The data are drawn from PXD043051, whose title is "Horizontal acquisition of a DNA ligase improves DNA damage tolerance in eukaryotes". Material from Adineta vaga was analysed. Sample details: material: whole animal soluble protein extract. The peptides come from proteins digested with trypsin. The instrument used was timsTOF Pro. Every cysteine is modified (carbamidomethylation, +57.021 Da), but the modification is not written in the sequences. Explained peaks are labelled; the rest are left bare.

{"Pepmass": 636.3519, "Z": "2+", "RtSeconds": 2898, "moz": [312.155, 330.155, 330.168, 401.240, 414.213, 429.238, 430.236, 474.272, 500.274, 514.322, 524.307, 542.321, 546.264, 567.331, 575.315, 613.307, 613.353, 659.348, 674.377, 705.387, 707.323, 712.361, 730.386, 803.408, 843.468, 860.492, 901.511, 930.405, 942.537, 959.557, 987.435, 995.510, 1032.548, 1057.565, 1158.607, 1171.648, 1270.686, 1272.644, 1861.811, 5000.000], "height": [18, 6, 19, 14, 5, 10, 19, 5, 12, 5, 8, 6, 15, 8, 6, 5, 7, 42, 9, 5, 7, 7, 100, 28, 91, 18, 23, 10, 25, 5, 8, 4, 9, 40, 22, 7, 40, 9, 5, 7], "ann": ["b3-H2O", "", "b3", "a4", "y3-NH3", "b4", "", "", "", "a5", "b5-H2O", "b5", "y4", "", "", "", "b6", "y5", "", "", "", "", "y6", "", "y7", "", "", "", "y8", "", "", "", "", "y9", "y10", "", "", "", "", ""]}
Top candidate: ITDVLALDQQR (secure)
Monoisotopic mass: 1270.6881 Da
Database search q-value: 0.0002
Order not fixed by the main ion series: D8-R11